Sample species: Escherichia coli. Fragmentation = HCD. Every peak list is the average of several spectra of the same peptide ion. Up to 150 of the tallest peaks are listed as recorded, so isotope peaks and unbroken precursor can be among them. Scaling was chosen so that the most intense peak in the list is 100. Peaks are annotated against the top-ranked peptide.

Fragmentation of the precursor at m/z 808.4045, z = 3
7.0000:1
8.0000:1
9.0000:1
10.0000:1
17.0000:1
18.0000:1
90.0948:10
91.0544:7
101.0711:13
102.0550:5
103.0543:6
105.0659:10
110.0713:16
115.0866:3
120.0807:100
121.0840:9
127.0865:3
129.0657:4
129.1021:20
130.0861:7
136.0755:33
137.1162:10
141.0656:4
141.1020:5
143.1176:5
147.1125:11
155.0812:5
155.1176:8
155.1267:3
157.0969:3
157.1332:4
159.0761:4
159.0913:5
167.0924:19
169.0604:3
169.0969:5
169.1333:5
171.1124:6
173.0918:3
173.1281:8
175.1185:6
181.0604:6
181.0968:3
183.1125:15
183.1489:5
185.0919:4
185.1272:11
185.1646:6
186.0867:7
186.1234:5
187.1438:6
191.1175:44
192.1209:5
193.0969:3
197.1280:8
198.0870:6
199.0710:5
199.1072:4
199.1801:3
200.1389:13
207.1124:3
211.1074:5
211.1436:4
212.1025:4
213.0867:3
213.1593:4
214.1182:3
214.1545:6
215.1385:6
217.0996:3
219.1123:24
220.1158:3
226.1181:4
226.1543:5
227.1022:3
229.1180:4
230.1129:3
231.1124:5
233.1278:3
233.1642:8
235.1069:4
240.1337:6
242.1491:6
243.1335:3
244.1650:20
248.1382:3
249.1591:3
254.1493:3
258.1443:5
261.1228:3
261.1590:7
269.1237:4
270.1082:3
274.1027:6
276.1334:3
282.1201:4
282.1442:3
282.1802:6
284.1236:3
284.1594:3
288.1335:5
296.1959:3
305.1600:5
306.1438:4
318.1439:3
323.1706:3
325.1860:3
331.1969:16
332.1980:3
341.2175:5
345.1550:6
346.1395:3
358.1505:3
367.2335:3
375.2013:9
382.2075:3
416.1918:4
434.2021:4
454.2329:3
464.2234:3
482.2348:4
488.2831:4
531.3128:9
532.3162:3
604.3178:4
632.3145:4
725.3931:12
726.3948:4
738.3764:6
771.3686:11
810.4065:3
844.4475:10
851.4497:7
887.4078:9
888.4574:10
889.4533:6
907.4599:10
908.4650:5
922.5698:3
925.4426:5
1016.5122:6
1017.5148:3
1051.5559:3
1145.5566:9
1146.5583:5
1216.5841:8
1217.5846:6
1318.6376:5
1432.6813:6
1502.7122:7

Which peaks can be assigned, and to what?
147.1125 y1+ +K, 244.1650 y2+ +P, 331.1969 y3+ +S, 531.3128 y5+ +SI, 725.3931 y6+ +H[Carbamidomethyl], 888.4574 y7+ +Y, 1016.5122 y8+ +Q, 1145.5566 y9+ +E, 1216.5841 y10+ +A, 1502.7122 y13+ +ANT, 219.1123 b2+ +AF, 306.1438 b3+ +S, 434.2021 b4+ +Q, 129.1021 y1-H2O+, 130.0861 y1-NH3+, 226.1543 y2-H2O+, 157.0969 y3-H2O++, 288.1335 b3-H2O+, 416.1918 b4-H2O+, 191.1175 a2+, 155.0812 TA-H2O internal, 157.1332 LA-CO internal, 173.0918 TA internal, 185.0919 SP internal, 185.1272 LA internal, 186.0867 AN internal, 207.1124 FS-CO internal, 217.0996 FS-H2O internal, 233.1642 FL-CO internal, 235.1069 FS internal, 248.1382 QF-CO internal, 261.1590 FL internal, 276.1334 QF internal, 282.1201 H[Carbamidomethyl]S internal, 341.2175 LNL internal, 358.1505 YH[Carbamidomethyl] internal, 375.2013 FLN internal, 482.2348 H[Carbamidomethyl]SIS internal, 488.2831 FLNL internal, 101.0711 Imm-Q, 102.0550 Imm-E, 110.0713 Imm-H, 120.0807 Imm-F, 136.0755 Imm-Y, 121.0840 Imm-F M+1, 192.1209 a2+ M+1, 220.1158 b2+ M+1, 332.1980 y3+ M+1, 532.3162 y5+ M+1, 726.3948 y6+ M+1, 889.4533 y7+ M+1, 1017.5148 y8+ M+1, 1146.5583 y9+ M+1, 1217.5846 y10+ M+1

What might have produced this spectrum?
1) AFSQFLNLANTAEQYH[Carbamidomethyl]SISPK [very strong, 99%]

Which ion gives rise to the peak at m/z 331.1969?
The ion observed at m/z 331.1969 is y3+. It represents the last 3 residues (SPK), charge 1+.

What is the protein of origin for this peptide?
Phosphoenolpyruvate carboxylase (ppc, P00864), residues 74 to 94.

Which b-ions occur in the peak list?
b2, b3 and b4.